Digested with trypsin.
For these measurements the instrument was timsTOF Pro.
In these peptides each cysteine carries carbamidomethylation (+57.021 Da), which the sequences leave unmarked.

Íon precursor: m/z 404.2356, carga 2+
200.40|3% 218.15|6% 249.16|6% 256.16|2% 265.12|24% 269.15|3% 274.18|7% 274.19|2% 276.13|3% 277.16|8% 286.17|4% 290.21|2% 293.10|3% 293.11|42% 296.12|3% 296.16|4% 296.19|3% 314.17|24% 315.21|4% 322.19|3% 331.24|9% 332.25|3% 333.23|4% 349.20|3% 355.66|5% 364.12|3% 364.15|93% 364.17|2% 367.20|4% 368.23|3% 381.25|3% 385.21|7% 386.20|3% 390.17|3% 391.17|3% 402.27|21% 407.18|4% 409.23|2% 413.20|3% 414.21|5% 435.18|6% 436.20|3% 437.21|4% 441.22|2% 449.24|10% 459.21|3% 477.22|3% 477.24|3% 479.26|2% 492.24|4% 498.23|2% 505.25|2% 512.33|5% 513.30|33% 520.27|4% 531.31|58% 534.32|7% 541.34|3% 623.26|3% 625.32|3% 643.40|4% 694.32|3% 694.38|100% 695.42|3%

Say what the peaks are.
218.15 y2; 331.24 y3; 402.27 y4; 531.31 y5; 694.38 y6; 277.16 b2; 477.24 b4; 513.30 y5-H2O; 459.21 b4-H2O; 249.16 a2; 449.24 a4; 256.16 internal-ALA; 265.12 internal-YE-CO; 293.11 internal-YE; 296.16 internal-EAL-H2O; 314.17 internal-EAL; 364.15 internal-YEA; 385.21 internal-EALA

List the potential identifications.
IYEALAK - 0.98

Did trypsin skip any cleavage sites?
Zero.

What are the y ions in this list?
y2, y3, y4, y5 and y6.